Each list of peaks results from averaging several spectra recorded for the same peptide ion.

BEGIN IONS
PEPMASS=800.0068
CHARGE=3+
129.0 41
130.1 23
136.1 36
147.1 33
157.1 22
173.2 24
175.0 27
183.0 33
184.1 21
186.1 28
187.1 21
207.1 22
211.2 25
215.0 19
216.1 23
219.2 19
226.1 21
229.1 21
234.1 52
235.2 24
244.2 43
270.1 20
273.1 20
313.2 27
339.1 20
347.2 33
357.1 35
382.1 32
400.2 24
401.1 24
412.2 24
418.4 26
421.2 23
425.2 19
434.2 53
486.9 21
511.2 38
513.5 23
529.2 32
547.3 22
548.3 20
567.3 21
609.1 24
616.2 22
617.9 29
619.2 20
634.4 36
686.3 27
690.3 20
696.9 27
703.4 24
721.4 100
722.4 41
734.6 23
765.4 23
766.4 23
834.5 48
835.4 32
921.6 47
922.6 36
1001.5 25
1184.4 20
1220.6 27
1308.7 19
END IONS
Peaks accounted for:
m/z 147.1: y1 +K
m/z 234.1: y2 +S
m/z 347.2: y3 +I
m/z 434.2: y4 +S
m/z 547.3: y5 +L
m/z 634.4: y6 +S
m/z 721.4: y7 +S
m/z 834.5: y8 +L
m/z 921.6: y9 +S
m/z 1220.6: y12 +GQN
m/z 244.2: b3 +[Acetyl]-SGG
m/z 129.0: y1-H2O
m/z 703.4: y7-H2O
m/z 226.1: b3-H2O
m/z 313.2: b4-H3PO4
m/z 400.2: b5-H3PO4
m/z 529.2: b6-H3PO4
m/z 616.2: b7-H3PO4
m/z 690.3: b14-H3PO4++
m/z 216.1: a3 or y2-H2O
m/z 609.1: b6-H2O or b12-H2O++
m/z 722.4: y7 iso1
m/z 835.4: y8 iso1
m/z 922.6: y9 iso1
Candidate peptides:
1) [Acetyl]-SGGS[Phospho]SESS[Phospho]PLSGQNSLSSLSISK [50%]
2) [Acetyl]-SGGS[Phospho]SESSPLS[Phospho]GQNSLSSLSISK [20%]
3) [Acetyl]-SGGSS[Phospho]ESS[Phospho]PLSGQNSLSSLSISK [10%]
4) something unlisted [20%]
The doubt is over which residue is modified.

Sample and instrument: Species: Zea mays. MS2 fragmentation method: HCD. The fragment scans are low resolution (about ±0.5 m/z).